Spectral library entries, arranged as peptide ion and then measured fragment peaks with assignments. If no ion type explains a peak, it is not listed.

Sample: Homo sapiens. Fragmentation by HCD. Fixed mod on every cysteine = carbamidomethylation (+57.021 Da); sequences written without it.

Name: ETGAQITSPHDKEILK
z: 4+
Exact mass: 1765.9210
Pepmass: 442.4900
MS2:
129.103 [2673] [y1-H2O]
130.087 [1392] [y1-NH3]
147.113 [2334] [y1]
187.144 [435] [y3(2+)]
213.088 [1876] [b2-H2O]
257.124 [1121] [internal-GAQ]
260.198 [1240] [y2]
270.109 [1104] [b3-H2O]
341.145 [3020] [b4-H2O]
358.173 [1527] [internal-TGAQ]
469.206 [1265] [b5-H2O]
487.216 [1461] [b5]
490.284 [10000] [y8(2+)]
533.802 [4321] [y9(2+)]
584.325 [8184] [y10(2+)]
630.422 [505] [y5]
640.867 [2219] [y11(2+)]
641.371 [2224] [y11(2+) 13C]
696.384 [2148] [y12-NH3(2+)]
745.448 [1604] [y6]
979.564 [1567] [y8]
$$$$
Confidence in the match: 99%

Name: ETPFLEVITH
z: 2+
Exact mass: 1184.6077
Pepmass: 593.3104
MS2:
102.055 [896] [a1]
110.072 [919] [immonium H]
120.081 [3907] [immonium F]
156.077 [7795] [y1]
203.102 [1206] [a2]
213.086 [2405] [b2-H2O]
231.098 [785] [b2]
239.115 [873] [y2-H2O]
257.124 [5952] [y2]
310.139 [898] [b3-H2O]
342.202 [1367] [internal-LEV]
358.211 [1401] [internal-PFL]
370.210 [1584] [y3]
457.204 [1043] [b4-H2O]
469.276 [2827] [y4]
478.267 [10000] [y8(2+)]
487.254 [1554] [internal-PFLE]
570.289 [1004] [b5-H2O]
586.322 [2464] [internal-PFLEV]
598.316 [4807] [y5]
699.403 [836] [internal-PFLEVI]
711.404 [7602] [y6]
858.465 [3223] [y7]
955.515 [1157] [y8]
$$$$
Confidence in the match: 99%

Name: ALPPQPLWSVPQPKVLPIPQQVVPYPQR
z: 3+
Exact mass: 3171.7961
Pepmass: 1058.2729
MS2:
323.172 [1462] [internal-PPQ]
400.232 [191] [y3]
438.309 [418] [internal-PKVL]
533.311 [297] [internal-PPQPL]
606.330 [1189] [y10(2+)]
648.444 [529] [internal-PKVLPI]
660.349 [1275] [y5]
663.420 [878] [internal-PQPKVL]
759.419 [341] [y6]
858.493 [163] [y7]
930.044 [730] [y16(2+)]
996.901 [10000] [y26(3+)]
1042.608 [891] [y18(2+)]
1135.657 [403] [y20(2+)]
1211.656 [3560] [y10]
1228.697 [343] [y21(2+)]
1324.737 [175] [y11]
1333.775 [2512] [y23(2+)]
1421.792 [4607] [y12]
1446.325 [1400] [y25(2+)]
1494.846 [849] [y26(2+)]
1534.870 [1256] [y13]
1633.947 [690] [y14]
1859.080 [359] [y16]
2084.215 [621] [y18]
$$$$
Confidence in the match: 99%

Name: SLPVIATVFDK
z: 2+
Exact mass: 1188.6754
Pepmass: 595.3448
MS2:
84.081 [1200] [immonium K-NH3]
86.097 [8887] [immonium L/I]
120.081 [4561] [immonium F]
129.102 [2407] [y1-H2O]
130.086 [1715] [y1-NH3]
147.113 [3660] [y1]
169.134 [9771] [internal-PV-CO]
173.129 [8979] [a2]
183.113 [943] [b2-H2O]
197.129 [8936] [internal-PV]
201.123 [2759] [b2]
262.140 [889] [y2]
310.213 [1919] [internal-LPV]
409.208 [1949] [y3]
495.287 [7061] [y9(2+)]
508.280 [771] [y4]
609.323 [1050] [y5]
680.359 [5049] [y6]
793.445 [10000] [y7]
892.514 [2871] [y8]
989.567 [3589] [y9]
$$$$
Confidence in the match: 99%

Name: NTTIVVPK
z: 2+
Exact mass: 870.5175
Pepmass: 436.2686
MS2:
129.103 [2751] [y1-H2O]
130.087 [586] [y1-NH3]
147.113 [1838] [y1]
187.145 [370] [internal-TI-CO]
188.104 [2915] [a2]
197.129 [356] [internal-VP]
215.140 [1223] [internal-TI]
216.099 [1968] [b2]
226.156 [1732] [y2-H2O]
244.167 [10000] [y2]
299.137 [418] [b3-H2O]
314.209 [2223] [internal-TIV]
343.236 [1984] [y3]
412.219 [625] [b4-H2O]
427.261 [616] [parent-H2O(2+)]
427.758 [1295] [parent-NH3(2+)]
442.307 [2317] [y4]
512.273 [305] [b5-NH3]
555.391 [2494] [y5]
656.436 [4124] [y6]
757.493 [531] [y7]
$$$$
Confidence in the match: 99%

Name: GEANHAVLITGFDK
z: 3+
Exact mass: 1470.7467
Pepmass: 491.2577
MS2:
110.072 [856] [immonium H]
120.082 [2391] [immonium F]
129.103 [1283] [y1-H2O]
130.087 [755] [y1-NH3]
147.114 [1323] [y1]
159.077 [2930] [a2]
187.072 [2019] [b2]
209.105 [432] [internal-HA]
215.141 [622] [internal-IT]
244.131 [545] [y2-H2O]
262.141 [3584] [y2]
284.145 [505] [y5(2+)]
323.148 [1318] [internal-ANH]
394.185 [1276] [internal-ANHA]
409.210 [1560] [y3]
421.174 [1219] [internal-TGFD]
466.232 [4172] [y4]
509.214 [587] [b5]
549.270 [506] [y5-H2O]
550.813 [1039] [y10(2+)]
552.259 [490] [a6]
567.280 [10000] [y5]
580.250 [2305] [b6]
634.839 [527] [y12-NH3(2+)]
635.339 [574] [y12-NH3(2+) 13C]
643.357 [1096] [y12(2+)]
651.326 [721] [a7]
662.294 [404] [b7-NH3]
679.319 [4609] [b7]
680.363 [3413] [y6]
764.407 [502] [a8]
792.404 [4392] [b8]
892.518 [972] [y8]
905.490 [412] [b9]
963.549 [768] [y9]
$$$$
Confidence in the match: 99%